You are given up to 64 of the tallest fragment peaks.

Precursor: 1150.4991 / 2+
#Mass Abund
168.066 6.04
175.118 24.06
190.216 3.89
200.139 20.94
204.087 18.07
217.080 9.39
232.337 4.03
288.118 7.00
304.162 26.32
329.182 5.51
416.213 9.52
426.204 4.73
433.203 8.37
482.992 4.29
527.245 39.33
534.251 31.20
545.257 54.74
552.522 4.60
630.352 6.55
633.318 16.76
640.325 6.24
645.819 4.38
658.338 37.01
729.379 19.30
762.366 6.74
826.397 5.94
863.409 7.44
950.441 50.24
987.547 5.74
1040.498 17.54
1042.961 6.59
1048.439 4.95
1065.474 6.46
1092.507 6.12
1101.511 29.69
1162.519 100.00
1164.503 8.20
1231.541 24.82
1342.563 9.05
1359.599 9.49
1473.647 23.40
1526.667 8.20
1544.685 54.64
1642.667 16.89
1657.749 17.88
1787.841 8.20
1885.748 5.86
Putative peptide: TDAKEIANQS(+79.97)PDSTEVTEER
Confidence in the match: confident
Not ruled out: n/a
Formula: C89H147N26O43P
Calculated mass: 2298.9853 Da
Mass error: -0.7 ppm
Measured neutral mass: 2298.984 Da
Order taken from the database: T1-D2, N8-S10
Peak labels: 175.118 [y1] | 200.139 [int(AK)] | 217.080 [b2] | 288.118 [b3] | 304.162 [y2] | 329.182 [int(AKE)] | 416.213 [b4] | 433.203 [y3] | 527.245 [b5-H2O] | 534.251 [y4] | 545.257 [b5] | 630.352 [a6] | 633.318 [y5] | 640.325 [b6-H2O] | 658.338 [b6] | 729.379 [b7] | 762.366 [y6] | 826.397 [b8-NH3] | 863.409 [y7] | 950.441 [y8] | 1040.498 [b10-H3PO4] | 1048.439 [y9-NH3] | 1065.474 [y9] | 1101.511 [parent-H3PO4++] | 1162.519 [y10] | 1231.541 [y11-H3PO4] | 1359.599 [y12-H3PO4] | 1473.647 [y13-H3PO4] | 1544.685 [y14-H3PO4] | 1642.667 [y14] | 1657.749 [y15-H3PO4]

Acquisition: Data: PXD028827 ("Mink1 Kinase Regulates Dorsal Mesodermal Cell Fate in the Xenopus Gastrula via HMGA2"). Sample organism: Xenopus tropicalis. Recorded for this sample: material: whole embryo lysate, soluble fraction; genotype: mink1 crispant; treatment: Cas9 with mink1 sgRNA injection; time: stage 10. The peptides were measured on LTQ Orbitrap Elite.